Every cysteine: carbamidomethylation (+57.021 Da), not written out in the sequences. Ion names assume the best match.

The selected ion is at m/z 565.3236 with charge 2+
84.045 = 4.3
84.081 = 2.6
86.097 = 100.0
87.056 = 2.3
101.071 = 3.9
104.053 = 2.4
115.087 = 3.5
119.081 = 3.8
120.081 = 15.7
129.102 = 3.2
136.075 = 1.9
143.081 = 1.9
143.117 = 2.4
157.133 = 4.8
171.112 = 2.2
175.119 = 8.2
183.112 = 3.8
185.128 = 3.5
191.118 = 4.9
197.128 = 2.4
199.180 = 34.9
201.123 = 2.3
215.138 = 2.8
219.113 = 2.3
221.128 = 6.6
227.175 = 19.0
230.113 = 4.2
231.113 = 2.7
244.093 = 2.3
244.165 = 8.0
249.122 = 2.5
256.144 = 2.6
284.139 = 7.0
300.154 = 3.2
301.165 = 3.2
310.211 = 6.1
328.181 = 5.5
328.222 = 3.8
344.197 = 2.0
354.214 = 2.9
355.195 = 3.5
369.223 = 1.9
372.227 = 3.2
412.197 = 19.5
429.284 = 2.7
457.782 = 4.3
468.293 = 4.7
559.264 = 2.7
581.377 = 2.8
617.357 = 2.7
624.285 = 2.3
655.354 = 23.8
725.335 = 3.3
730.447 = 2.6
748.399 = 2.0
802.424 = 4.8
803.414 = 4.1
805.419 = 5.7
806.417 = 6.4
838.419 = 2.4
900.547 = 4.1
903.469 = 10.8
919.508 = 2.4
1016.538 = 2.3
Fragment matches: imm(Q-NH3) 84.045 | imm(K-NH3) 84.081 | imm(L/I) 86.097 | imm(Q) 101.071 | imm(F) 120.081 | y1-H2O 129.102 | int. LT-H2O 197.128 | a2 199.180 | int. LT 215.138 | int. TF-CO 221.128 | b2 227.175 | int. TF-H2O 231.113 | y2 244.165 | int. TF 249.122 | int. PW-CO 256.144 | int. PW 284.139 | b3-H2O 310.211 | y5^2+ 328.181 | b3 328.222 | y3-H2O 354.214 | y3-NH3 355.195 | y3 372.227 | int. PWQ 412.197 | int. FPWQ 559.264 | y5 655.354 | y6 802.424 | y7 903.469
Sequence: ILTFPWQPK - 0.99
PTMs: none
Explained intensity: 71%
Backbone bonds with an ion: 5 of 8
Taxon: Homo sapiens

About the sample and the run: Species sampled: Homo sapiens. Sample conditions: strain: K562; treatment: none (nuclear proteome); extract: nuclear extract, FASP digest; method: label-free, SAX fractionation; fraction: SAX pH 11. Fragmented using HCD.